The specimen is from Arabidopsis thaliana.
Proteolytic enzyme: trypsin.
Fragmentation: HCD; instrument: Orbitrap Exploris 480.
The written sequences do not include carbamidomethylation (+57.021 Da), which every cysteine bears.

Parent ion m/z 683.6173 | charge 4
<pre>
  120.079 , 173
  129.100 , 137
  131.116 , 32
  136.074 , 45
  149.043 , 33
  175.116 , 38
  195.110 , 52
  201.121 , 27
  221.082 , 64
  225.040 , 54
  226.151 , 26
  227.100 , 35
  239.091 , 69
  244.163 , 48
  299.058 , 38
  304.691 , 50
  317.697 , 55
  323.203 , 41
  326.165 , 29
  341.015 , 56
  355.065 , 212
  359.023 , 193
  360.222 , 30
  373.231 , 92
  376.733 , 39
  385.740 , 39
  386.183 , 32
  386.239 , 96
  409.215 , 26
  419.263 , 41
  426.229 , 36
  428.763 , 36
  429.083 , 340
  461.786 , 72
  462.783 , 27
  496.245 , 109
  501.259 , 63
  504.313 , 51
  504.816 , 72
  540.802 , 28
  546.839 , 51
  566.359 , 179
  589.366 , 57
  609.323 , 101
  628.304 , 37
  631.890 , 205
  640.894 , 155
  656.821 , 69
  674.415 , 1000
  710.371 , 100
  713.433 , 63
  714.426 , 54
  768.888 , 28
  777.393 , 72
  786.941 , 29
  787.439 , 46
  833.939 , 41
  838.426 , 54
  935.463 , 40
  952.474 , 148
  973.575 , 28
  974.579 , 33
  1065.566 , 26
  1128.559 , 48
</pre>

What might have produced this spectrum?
{"AKETAPCKEIPSLQLINQTLSYAR": 0.99}

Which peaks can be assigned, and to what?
[(136.074, "immonium Y"), (175.116, "y1"), (409.215, "y3"), (496.245, "y4"), (501.259, "b5"), (609.323, "y5"), (656.821, "b12++"), (710.371, "y6"), (768.888, "b14-NH3++"), (777.393, "b14++"), (833.939, "b15++"), (838.426, "y7"), (952.474, "y8"), (1065.566, "y9"), (1128.559, "b10")]

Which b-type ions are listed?
b5, b10, b12, b14 and b15.

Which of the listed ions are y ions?
y1, y3, y4, y5, y6, y7, y8 and y9.